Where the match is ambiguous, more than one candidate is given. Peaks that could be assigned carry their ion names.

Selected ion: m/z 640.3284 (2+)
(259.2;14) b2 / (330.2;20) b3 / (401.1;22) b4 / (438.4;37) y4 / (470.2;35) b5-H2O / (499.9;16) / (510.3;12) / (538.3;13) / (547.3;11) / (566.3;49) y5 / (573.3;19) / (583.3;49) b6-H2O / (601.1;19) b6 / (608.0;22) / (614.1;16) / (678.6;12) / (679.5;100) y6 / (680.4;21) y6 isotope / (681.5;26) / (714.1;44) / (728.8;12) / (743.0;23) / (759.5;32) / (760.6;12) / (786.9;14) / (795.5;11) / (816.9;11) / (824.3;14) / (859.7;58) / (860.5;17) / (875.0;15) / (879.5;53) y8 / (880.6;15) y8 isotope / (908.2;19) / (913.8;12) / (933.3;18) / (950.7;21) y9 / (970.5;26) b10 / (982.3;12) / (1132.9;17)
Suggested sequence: (+27.99)-ETAASLLQAGYK, fairly high, 90%
Modified residues: formylation on the N-terminus
Formula: C56H90N14O20
Calculated monoisotopic mass: 1278.6456 Da
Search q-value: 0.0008
Protein's organism: Homo sapiens
Stretches of unproven order: E1-T2, S5-L6, A9-G10, Y11-K12

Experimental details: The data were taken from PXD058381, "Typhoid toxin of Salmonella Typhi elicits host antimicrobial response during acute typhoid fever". The sample material stems from Homo sapiens. Plasma immunodepleted of 14 abundant proteins (MARS-14), acetone precipitated, S-Trap trypsin digestion; nanoLC (125 min gradient, C18) on Orbitrap Elite, label-free quantification with MaxQuant. Conditions of this sample: material: blood plasma, immunodepleted of 14 abundant proteins. Peptides were produced with trypsin as the protease. Spectra from LTQ Orbitrap Elite, fragmentation method CID. Fragment m/z values are accurate only to about 0.5.